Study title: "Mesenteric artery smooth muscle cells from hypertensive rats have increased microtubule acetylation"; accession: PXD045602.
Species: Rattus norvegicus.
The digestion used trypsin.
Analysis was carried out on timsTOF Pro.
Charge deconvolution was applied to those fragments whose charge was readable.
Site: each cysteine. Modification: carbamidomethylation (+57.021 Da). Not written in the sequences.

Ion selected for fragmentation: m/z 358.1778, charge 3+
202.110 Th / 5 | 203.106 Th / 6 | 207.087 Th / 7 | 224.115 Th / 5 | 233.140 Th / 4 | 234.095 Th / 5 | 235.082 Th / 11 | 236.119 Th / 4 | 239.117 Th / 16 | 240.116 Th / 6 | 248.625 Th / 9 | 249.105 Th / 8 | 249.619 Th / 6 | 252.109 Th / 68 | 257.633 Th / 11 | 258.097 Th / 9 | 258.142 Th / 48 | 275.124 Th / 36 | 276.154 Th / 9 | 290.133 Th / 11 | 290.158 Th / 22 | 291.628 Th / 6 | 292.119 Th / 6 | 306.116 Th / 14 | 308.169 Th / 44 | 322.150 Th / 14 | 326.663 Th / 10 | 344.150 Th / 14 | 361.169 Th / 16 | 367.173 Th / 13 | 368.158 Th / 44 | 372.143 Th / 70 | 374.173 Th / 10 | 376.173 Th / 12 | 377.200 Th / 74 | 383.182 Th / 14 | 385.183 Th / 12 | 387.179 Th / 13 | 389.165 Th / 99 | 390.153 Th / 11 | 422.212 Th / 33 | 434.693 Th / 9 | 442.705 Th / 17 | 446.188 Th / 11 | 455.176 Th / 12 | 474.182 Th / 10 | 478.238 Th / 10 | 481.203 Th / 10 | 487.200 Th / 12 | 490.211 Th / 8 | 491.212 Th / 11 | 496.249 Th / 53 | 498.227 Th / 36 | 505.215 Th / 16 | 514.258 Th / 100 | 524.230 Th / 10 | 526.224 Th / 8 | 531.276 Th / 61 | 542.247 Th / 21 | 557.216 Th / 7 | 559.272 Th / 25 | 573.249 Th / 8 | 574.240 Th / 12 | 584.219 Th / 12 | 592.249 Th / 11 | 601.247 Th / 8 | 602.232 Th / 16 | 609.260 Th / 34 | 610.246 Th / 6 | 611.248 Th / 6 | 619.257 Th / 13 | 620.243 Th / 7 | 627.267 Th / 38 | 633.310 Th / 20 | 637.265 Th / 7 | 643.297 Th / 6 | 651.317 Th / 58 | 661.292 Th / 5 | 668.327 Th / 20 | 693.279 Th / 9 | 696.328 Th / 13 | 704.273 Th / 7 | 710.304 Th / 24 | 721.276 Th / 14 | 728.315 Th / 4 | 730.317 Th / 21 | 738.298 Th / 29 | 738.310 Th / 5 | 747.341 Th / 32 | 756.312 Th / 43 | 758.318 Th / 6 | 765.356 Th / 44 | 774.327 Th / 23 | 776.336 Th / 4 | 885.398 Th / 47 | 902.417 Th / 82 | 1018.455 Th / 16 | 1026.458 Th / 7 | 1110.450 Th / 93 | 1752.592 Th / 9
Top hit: GLHNHHTEK, 0.99
Chemical formula: C45H69N17O14 | Precursor error: -8.8 ppm | Intensity explained: 47% | Backbone bonds with an ion: 6 of 8 | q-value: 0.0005 | Neutral mass: 1071.512 Da | Peptide ends: one end was not made by the enzyme | Residues whose order the peaks leave open: G1-L2, E8-K9
Annotated peaks: 248.625 [y4-H2O 2+]; 257.633 [y4 2+]; 258.142 [y2-H2O]; 276.154 [y2]; 290.158 [b3-H2O]; 308.169 [b3]; 376.173 [internal-HHT]; 377.200 [y3]; 383.182 [y6 2+]; 389.165 [internal-HNH]; 422.212 [b4]; 442.705 [y7-H2O 2+]; 490.211 [internal-NHHT]; 496.249 [y4-H2O]; 505.215 [internal-HHTE]; 514.258 [y4]; 526.224 [internal-HNHH]; 531.276 [a5]; 542.247 [b5-NH3]; 559.272 [b5]; 633.310 [y5-H2O]; 651.317 [y5]; 696.328 [b6]; 747.341 [y6-H2O]; 765.356 [y6]; 885.398 [y7-NH3]; 902.417 [y7]